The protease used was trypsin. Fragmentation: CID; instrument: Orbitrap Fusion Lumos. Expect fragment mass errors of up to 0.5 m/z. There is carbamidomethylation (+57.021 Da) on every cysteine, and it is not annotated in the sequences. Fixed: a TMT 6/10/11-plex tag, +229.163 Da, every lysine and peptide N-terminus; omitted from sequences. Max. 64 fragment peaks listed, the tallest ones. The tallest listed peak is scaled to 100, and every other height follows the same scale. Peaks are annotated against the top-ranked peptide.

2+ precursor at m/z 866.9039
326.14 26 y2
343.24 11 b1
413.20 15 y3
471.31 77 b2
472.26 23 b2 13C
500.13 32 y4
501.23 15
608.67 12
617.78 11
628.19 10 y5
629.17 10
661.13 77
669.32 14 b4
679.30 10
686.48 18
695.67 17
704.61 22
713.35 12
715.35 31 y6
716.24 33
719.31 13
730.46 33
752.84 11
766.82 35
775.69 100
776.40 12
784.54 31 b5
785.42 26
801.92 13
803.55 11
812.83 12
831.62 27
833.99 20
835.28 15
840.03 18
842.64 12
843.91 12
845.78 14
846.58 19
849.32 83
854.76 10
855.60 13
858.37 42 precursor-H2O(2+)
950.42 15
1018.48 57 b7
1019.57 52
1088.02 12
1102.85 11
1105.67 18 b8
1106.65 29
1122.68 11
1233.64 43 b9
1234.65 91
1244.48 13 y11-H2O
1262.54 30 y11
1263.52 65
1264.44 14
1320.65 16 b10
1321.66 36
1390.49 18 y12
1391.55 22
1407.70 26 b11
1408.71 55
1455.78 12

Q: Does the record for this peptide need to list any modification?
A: Negative.

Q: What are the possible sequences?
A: LQPTDSFSQSSCF
Assignment confidence: almost certain
Other possibilities: n/a

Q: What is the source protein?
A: Phenazine biosynthesis-like domain-containing protein (Pbld, Q68G31), residues 53 to 65 (other genes whose proteins hold it: 1).

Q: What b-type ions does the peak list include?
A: b1, b2, b4, b5, b7, b8, b9, b10 and b11.

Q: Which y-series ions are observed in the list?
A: y2, y3, y4, y5, y6, y11 and y12.

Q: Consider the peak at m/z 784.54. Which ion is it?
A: At m/z 784.54: b5, corresponding to the first 5 residues (LQPTD), charge 1+.